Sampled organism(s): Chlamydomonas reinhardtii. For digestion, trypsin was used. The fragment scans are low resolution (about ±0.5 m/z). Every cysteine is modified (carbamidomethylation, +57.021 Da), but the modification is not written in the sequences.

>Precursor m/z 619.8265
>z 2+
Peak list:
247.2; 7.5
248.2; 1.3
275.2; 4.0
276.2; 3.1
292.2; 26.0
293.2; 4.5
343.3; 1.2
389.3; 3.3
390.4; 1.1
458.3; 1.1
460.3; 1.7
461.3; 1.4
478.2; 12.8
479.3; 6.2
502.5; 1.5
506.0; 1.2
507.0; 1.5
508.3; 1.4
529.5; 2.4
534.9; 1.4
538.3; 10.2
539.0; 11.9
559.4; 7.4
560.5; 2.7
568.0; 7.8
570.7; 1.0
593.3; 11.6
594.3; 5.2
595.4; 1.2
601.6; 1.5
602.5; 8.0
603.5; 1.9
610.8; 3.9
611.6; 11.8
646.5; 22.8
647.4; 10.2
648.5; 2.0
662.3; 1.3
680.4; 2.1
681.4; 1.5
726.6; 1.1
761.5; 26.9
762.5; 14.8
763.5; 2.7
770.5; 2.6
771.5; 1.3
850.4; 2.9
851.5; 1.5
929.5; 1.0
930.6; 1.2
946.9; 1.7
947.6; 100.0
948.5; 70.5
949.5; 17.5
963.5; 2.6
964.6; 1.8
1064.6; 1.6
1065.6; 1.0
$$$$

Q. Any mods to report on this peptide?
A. Negative.

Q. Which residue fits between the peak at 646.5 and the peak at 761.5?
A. The observed gap, 115.0, agrees with the residue mass of aspartate (D), 115.0.

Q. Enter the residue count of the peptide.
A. It has 10 residues.

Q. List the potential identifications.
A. YKWDSGLLTR, probability 99%

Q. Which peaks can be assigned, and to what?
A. 276.2 = y2 +TR, 389.3 = y3 +L, 559.4 = y5 +GL, 646.5 = y6 +S, 761.5 = y7 +D, 947.6 = y8 +W, 538.3 = y9++ +K, 292.2 = b2 +YK, 478.2 = b3 +W, 593.3 = b4 +D, 680.4 = b5 +S, 850.4 = b7 +GL, 963.5 = b8 +L, 529.5 = y9-H2O++, 275.2 = b2-NH3, 610.8 = precursor-H2O++, 390.4 = y3 13C, 560.5 = y5 13C, 594.3 = b4 13C, 647.4 = y6 13C, 762.5 = y7 13C, 851.5 = b7 13C, 948.5 = y8 13C, 964.6 = b8 13C